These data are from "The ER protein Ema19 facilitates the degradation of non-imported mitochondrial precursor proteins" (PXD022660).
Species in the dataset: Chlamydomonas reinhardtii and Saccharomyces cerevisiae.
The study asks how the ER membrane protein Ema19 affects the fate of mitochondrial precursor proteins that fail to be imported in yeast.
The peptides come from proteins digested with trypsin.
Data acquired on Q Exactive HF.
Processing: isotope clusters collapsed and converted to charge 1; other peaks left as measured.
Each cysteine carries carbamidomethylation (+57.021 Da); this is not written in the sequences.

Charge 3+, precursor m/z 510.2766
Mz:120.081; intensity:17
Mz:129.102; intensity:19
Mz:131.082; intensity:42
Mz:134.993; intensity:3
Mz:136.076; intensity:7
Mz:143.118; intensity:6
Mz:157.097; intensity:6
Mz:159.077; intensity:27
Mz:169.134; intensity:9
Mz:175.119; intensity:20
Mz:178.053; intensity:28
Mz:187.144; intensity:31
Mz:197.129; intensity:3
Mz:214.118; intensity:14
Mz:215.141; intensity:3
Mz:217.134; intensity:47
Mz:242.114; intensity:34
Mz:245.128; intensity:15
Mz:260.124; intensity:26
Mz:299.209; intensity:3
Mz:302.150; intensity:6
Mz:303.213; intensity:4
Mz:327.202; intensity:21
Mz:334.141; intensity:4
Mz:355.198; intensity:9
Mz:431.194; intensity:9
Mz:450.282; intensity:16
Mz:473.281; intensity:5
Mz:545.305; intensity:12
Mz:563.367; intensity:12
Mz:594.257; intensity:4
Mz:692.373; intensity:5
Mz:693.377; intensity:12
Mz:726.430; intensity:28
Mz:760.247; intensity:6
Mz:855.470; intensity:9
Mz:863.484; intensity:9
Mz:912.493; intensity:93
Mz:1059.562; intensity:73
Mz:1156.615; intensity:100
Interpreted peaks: imm(F) (120.081), a2 (131.082), imm(Y) (136.076), b2 (159.077), y1 (175.119), int TI-CO (187.144), int TI-H2O (197.129), int TI (215.141), y3-NH3 2+ (217.134), b3-H2O (242.114), int PF (245.128), b3 (260.124), int PFG (302.150), y2 (303.213), int FGE (334.141), b4-H2O (355.198), int PFGE (431.194), y3 (450.282), y4 (563.367), int PFGEY (594.257), y5 (726.430), y6 (855.470), y7 (912.493), y8 (1059.562), y9 (1156.615)
Assignment: SATIPFGEYIFKR
Match confidence: confident, 99%
Mods: none; Formula: C73H109N17O19; Monoisotopic mass: 1527.8086 Da; Mass error: -0.4 ppm; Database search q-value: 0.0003; Species: Saccharomyces cerevisiae; Observed mass: 1527.808 Da; Order not shown by the fragments: S1-A2